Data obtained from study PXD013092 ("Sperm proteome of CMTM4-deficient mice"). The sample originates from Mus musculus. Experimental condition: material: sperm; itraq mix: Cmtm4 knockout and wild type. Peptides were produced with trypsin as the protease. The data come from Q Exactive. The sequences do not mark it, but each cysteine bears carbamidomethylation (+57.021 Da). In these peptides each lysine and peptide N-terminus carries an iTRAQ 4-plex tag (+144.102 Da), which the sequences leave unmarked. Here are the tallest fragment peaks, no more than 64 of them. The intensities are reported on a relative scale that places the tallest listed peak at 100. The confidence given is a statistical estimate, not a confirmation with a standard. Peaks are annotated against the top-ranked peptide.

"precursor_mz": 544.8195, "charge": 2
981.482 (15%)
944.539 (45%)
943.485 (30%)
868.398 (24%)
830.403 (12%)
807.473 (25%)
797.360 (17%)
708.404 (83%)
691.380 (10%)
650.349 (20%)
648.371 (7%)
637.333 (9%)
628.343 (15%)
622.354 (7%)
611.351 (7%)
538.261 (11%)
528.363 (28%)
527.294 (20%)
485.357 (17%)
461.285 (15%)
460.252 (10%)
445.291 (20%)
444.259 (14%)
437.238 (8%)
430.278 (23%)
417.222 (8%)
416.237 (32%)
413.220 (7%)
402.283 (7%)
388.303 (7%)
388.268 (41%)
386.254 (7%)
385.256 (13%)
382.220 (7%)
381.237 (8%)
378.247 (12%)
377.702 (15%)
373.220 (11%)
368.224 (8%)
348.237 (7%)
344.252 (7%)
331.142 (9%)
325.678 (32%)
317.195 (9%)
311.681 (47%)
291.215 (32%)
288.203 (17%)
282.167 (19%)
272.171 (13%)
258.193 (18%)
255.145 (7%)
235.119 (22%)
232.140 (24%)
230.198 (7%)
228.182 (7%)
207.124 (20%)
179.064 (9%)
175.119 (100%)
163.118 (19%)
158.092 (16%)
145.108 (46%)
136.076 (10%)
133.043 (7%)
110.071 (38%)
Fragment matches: [(175.119, "y1"), (272.171, "y2"), (385.256, "y3"), (611.351, "y5"), (708.404, "y6"), (807.473, "y7"), (282.167, "b1"), (381.237, "b2"), (158.092, "y1-NH3"), (255.145, "y2-NH3"), (691.380, "y6-NH3"), (437.238, "internal-PPEL"), (110.071, "immonium H"), (145.108, "intact tag")]
Top candidate: HVPPELPR, probability 0.99
PTMs: only the fixed ones; Chemical formula: C47[13C]3H81N14[15N]O12; Calculated monoisotopic mass: 1087.6260 Da; Error: -1.4 ppm; Cleavages seen: 6 of 7; Residues the ladder does not order: P4-E5